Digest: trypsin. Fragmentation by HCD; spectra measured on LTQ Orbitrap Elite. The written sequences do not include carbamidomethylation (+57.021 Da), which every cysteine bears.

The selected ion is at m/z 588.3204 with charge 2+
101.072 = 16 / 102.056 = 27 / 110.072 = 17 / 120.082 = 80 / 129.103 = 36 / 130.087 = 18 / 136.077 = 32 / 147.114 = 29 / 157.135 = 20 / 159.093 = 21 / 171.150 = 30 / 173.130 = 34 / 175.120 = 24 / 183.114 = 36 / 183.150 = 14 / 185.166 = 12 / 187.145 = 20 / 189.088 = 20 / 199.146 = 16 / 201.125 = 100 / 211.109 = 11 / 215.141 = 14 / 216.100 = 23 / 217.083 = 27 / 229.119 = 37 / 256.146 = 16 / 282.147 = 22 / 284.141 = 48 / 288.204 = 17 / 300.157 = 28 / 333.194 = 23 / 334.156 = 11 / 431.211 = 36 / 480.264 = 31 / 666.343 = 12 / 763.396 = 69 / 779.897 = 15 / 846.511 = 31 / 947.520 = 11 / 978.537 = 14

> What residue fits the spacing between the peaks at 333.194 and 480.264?
They sit 147.070 apart, and that matches phenylalanine (F) (residue mass 147.068).

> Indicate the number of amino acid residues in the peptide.
Peptide length = 9 residues.

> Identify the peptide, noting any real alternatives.
EVAIPWFWK
Posterior probability: 99%
Runners-up: nothing close

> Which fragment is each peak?
- a1, 102.056
- imm(F), 120.082
- y1-H2O, 129.103
- y1-NH3, 130.087
- y1, 147.114
- imm(W), 159.093
- a2, 201.125
- b2-H2O, 211.109
- b2, 229.119
- PW-CO internal, 256.146
- b3-H2O, 282.147
- PW internal, 284.141
- b3, 300.157
- y2, 333.194
- WF internal, 334.156
- PWF internal, 431.211
- y3, 480.264
- y4, 666.343
- y5, 763.396
- y7, 947.520

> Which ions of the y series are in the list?
y1, y2, y3, y4, y5 and y7.

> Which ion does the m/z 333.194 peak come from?
The ion observed at m/z 333.194 is y2. It represents the last 2 residues (WK), charge 1+.

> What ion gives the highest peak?
Assignment for m/z 201.125: a2, i.e. the first 2 residues (EV), charge 1+, minus CO.

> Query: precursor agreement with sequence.
Using the theoretical m/z of 588.3160, one obtains an error of +7.4 ppm.